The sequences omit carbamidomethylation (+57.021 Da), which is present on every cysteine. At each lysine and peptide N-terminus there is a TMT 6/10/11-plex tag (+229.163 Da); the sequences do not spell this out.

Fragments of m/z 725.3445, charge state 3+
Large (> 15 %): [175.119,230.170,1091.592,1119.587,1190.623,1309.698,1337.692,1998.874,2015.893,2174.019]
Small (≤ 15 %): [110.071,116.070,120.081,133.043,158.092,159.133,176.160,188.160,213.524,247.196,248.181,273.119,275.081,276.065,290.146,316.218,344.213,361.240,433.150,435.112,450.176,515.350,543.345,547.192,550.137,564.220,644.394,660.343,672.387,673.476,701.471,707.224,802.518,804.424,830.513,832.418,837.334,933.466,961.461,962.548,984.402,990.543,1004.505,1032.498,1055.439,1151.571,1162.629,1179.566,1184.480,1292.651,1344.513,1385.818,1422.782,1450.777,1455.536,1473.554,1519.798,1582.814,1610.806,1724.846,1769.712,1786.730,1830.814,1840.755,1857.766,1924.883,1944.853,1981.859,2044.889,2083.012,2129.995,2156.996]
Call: NKECEAFICNCDR
P(correct): 0.99
Calculated monoisotopic mass: 2173.0120 Da
Precursor mass error: -0.2 ppm
Backbone bonds with an ion: 12 of 12
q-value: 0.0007
Protein match: Phospholipase A2 (PLA2G1B, P04054)
Organism: Homo sapiens
Stretches of unproven order: none
Assigned peaks: 120.081 imm(F); 133.043 imm(C(cam)); 158.092 y1-17; 175.119 y1; 230.170 cleaved tag; 273.119 y2-17; 290.146 y2; 316.218 a1; 344.213 b1; 433.150 y3-17; 435.112 internal-CNC; 450.176 y3; 547.192 y4-17; 550.137 internal-CNCD; 564.220 y4; 660.343 b7-18^2+; 673.476 a2; 701.471 b2; 707.224 y5-17; 802.518 a3; 830.513 b3; 837.334 y6; 962.548 a4; 984.402 y7; 990.543 b4; 1055.439 y8; 1091.592 a5; 1119.587 b5; 1162.629 a6; 1184.480 y9; 1190.623 b6; 1309.698 a7; 1337.692 b7; 1344.513 y10; 1422.782 a8; 1450.777 b8; 1455.536 y11-18; 1473.554 y11; 1582.814 a9; 1610.806 b9; 1724.846 b10; 1830.814 y12; 2174.019 prec

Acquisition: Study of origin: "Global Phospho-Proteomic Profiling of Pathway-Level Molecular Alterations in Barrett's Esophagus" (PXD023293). This one is from Homo sapiens. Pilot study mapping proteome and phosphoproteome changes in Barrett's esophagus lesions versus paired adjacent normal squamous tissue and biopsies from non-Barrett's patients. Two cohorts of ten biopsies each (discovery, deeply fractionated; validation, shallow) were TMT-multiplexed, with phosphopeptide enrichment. Recorded for this sample: material: esophageal biopsy; multiplexed: Barrett's esophagus, paired adjacent normal and non-Barrett's control biopsies. The peptides result from digestion with trypsin. MS/MS acquired on Q Exactive HF-X. Fragment peaks have been charge-reduced to 1+ wherever their charge could be determined.